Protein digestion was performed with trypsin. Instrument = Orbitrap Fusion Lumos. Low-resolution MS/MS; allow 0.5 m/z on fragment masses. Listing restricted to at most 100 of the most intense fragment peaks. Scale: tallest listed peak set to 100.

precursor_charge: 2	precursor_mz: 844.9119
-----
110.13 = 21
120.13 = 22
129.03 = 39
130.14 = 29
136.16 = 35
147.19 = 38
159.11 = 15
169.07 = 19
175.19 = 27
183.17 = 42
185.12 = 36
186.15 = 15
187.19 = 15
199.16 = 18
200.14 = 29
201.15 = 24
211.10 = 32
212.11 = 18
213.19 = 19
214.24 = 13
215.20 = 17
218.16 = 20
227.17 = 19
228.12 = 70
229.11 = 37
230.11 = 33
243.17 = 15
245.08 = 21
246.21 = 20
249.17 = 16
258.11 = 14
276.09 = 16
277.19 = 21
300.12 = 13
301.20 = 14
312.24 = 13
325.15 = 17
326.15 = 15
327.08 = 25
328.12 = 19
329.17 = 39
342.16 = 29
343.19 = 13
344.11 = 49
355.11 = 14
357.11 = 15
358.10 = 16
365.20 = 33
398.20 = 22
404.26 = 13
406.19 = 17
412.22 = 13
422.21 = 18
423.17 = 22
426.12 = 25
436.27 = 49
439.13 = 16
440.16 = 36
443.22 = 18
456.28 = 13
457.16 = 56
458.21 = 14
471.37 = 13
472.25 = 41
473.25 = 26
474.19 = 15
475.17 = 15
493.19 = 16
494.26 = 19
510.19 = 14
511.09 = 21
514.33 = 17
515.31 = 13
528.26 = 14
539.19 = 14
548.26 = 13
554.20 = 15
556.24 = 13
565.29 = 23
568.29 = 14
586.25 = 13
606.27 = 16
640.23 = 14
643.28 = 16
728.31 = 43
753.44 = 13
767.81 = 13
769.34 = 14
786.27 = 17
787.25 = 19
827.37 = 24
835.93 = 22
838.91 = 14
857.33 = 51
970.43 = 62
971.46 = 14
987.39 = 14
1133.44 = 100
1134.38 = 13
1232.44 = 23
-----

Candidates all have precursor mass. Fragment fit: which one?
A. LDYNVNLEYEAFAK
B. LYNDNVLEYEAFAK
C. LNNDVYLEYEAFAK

Candidate C: LNNDVYLEYEAFAK. Compare the matched b and y ions: 9 for A, 9 for B and 14 for C.

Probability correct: 99%
Labelled peaks:
147.19 → y1
218.16 → y2
365.20 → y3
436.27 → y4
565.29 → y5
728.31 → y6
857.33 → y7
970.43 → y8
1133.44 → y9
1232.44 → y10
228.12 → b2
342.16 → b3
457.16 → b4
556.24 → b5
129.03 → y1-H2O
548.26 → y5-NH3
211.10 → b2-NH3
325.15 → b3-NH3
439.13 → b4-H2O
440.16 → b4-NH3
539.19 → b5-NH3
528.26 → a5
200.14 → a2 or y2-H2O
835.93 → parent-H2O++
120.13 → immonium F
136.16 → immonium Y
458.21 → b4 isotope
971.46 → y8 isotope
1134.38 → y9 isotope